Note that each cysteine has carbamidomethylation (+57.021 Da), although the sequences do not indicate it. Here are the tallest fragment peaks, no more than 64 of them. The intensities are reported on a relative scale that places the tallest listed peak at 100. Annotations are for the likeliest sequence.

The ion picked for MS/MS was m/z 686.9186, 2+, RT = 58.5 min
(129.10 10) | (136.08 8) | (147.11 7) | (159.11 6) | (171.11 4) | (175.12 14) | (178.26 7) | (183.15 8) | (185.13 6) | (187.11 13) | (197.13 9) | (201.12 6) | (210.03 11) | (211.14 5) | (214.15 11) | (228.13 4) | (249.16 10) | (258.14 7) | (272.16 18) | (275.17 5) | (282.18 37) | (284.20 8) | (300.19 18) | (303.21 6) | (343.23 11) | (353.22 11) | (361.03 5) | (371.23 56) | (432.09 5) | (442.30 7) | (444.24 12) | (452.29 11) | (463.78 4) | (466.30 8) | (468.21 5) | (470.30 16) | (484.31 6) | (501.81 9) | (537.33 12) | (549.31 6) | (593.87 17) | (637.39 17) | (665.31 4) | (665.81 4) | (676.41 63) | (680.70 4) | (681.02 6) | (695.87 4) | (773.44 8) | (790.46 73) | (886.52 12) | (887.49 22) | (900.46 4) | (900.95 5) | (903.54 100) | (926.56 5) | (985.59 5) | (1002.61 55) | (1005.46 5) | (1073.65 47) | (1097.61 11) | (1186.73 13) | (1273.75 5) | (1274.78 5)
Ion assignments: y1 (175.12), y2 (303.21), y5 (676.41), y6 (790.46), y7 (903.54), y8 (1002.61), y8^2+ (501.81), y9 (1073.65), y9^2+ (537.33), y10 (1186.73), y10^2+ (593.87), y11^2+ (637.39), b2 (187.11), b3 (300.19), b4 (371.23), b5 (470.30), y6-NH3 (773.44), y7-NH3 (886.52), y8-NH3 (985.59), b3-H2O (282.18), b4-H2O (353.22), b5-H2O (452.29), a2 (159.11), a4 (343.23), a5 (442.30), AV internal (171.11), LA internal (185.13), SL internal (201.12), LN internal (228.13), SLA internal (272.16), LAV internal (284.20), immonium Y (136.08)
Leading candidate: VSLAVLNPYIKR 99%
Precursor error: -0.9 ppm
Explained intensity: 75%
Cleavages seen: 9 of 11
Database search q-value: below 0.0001
Protein match: ATP synthase peripheral stalk subunit OSCP, mitochondrial (Atp5po, Q9DB20)
Location: 74-85
Species: Mus musculus
Precursor neutral mass: 1371.823 Da
Order not shown by the fragments: P8-I10

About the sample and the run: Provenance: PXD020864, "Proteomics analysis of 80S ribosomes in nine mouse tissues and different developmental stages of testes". This one is from Mus musculus. Experimental condition: material: kidney; time: adult; extract: 80S ribosome (monosome) proteins. Protein digestion was performed with trypsin. Instrument used: Orbitrap Fusion Lumos. Fragmentation used: HCD.